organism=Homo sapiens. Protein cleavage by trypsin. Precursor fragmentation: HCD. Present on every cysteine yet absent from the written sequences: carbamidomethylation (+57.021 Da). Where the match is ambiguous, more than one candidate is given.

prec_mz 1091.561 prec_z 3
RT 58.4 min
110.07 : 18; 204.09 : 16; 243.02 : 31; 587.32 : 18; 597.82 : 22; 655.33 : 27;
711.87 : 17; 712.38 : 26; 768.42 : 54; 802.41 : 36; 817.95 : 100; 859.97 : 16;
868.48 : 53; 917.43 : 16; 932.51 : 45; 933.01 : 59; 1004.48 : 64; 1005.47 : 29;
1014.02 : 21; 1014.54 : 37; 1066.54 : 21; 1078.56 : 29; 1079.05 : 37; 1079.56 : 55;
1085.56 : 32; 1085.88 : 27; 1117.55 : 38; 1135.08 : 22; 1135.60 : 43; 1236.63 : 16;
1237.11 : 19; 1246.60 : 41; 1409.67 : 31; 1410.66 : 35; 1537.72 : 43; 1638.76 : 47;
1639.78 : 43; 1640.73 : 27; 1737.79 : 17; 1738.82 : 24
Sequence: KCLREEIHKDLLVTGAYEISDQSGGAGGLR
Match confidence: 90%
Mods: only the fixed ones
Theoretical neutral mass: 3271.6619 Da
Backbone bonds with an ion: 14 of 29
Fragment assignments: 817.95 is b13²⁺; 1004.48 is y11; 933.01 is b16²⁺+i; 768.42 is b12²⁺; 868.48 is b14²⁺; 1638.76 is y17; 932.51 is b16²⁺; 1537.72 is y16; 1246.60 is y13; 1117.55 is y12; 802.41 is y9; 1410.66 is y14+i; 1085.56 is precursor-H2O³⁺; 1409.67 is y14; 1078.56 is b18²⁺; 1085.88 is precursor-NH3³⁺; 655.33 is b10²⁺; 712.38 is b11²⁺+i; 597.82 is b9²⁺; 1135.08 is b19²⁺; 1014.02 is b17²⁺; 1066.54 is b8; 587.32 is y7; 110.07 is imm. H; 711.87 is b11²⁺; 859.97 is b14-NH3²⁺; 917.43 is y10